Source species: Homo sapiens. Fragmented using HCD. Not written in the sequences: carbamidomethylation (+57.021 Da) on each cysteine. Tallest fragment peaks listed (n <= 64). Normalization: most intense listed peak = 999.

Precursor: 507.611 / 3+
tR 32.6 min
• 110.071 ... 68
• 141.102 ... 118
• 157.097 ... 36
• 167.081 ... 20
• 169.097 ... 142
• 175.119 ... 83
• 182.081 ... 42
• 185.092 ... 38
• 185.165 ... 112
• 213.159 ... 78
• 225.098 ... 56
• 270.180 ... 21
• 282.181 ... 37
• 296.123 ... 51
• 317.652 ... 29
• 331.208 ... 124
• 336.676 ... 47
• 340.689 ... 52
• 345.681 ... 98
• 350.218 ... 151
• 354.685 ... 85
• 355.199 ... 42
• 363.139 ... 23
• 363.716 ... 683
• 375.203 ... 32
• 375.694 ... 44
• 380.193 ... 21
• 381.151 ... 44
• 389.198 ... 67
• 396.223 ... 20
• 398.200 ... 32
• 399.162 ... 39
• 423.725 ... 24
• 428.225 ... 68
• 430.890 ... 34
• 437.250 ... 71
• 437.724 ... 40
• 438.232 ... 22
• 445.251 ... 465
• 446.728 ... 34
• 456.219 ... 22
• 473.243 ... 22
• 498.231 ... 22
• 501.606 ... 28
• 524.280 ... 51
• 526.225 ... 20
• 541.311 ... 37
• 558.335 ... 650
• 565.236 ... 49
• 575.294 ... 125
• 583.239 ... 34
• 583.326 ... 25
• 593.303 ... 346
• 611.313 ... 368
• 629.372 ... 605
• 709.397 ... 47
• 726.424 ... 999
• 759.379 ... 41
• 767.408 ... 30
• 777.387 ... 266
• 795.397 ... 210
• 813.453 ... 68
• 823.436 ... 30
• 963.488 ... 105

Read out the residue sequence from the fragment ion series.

A precursor at m/z 507.611 with charge 3+ means a neutral mass of 1519.811 Da.

y series from the C-terminal end, starting value H2O + H+ (19.018):
y1 175.119: +156.101 = R
y? 331.208: +156.089 = a gap that may be R, or G + V (this step gives no order)
y? 445.251: +114.043 = N
y? 558.335: +113.084 = L/I
y? 629.372: +71.037 = A
y? 726.424: +97.052 = P
y? 813.453: +87.029 = S
Interval from the last y ion to the full peptide (MH+): 707.37 = a gap of unknown composition

Starting from a proton (1.007), the b series reads from the N-terminus:
b2 213.159: +212.152 = a gap that may be L/I + V (this step gives no order)
b3 350.218: +137.059 = H
b4 437.250: +87.032 = S
b5 524.280: +87.030 = S
b6 611.313: +87.033 = S
b8 795.397: +184.084 = a gap that may be P + S (this step gives no order)
b10 963.488: +168.091 = a gap that may be A + P (this step gives no order)

From b 611.313, y 813.453 and the neutral mass: 97.06 = P

So far the sequence reads [212.152]HSSSPSPALN[156.089]R, with masses in place of the unread parts. I and L are not distinguished.

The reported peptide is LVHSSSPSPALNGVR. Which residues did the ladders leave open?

LV accounts for the 212.152 gap (calc. 212.152).
GV accounts for the 156.089 gap (calc. 156.090).
Whole peptide: calculated 1519.811 Da, measured 1519.811.

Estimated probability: 0.99
Assigned peaks:
- y7, 726.42
- y7²⁺, 363.72
- y5, 558.34
- y6, 629.37
- y4, 445.25
- b6, 611.31
- b6-H2O, 593.30
- b8-H2O, 777.39
- b8, 795.40
- b3, 350.22
- PA internal, 169.10
- y3, 331.21
- PA-CO internal, 141.10
- a2, 185.17
- b10, 963.49
- b7-H2O²⁺, 345.68
- b7²⁺, 354.69
- y1, 175.12
- b2, 213.16
- b4, 437.25
- imm H, 110.07
- y4-NH3, 428.23
- y8, 813.45
- b8-H2O²⁺, 389.20
- HS internal, 225.10
- b5, 524.28
- y7-NH3, 709.40
- y7-NH3²⁺, 355.20
- b9-H2O²⁺, 437.72
- HSSS internal, 399.16
- SP internal, 185.09
- PAL internal, 282.18
- y5-NH3, 541.31
- GV internal, 157.10
- b9²⁺, 446.73
- b8²⁺, 398.20
- a8, 767.41
- precursor-H2O³⁺, 501.61
- b10-H2O²⁺, 473.24
- PALN internal, 396.22
- SP-H2O internal, 167.08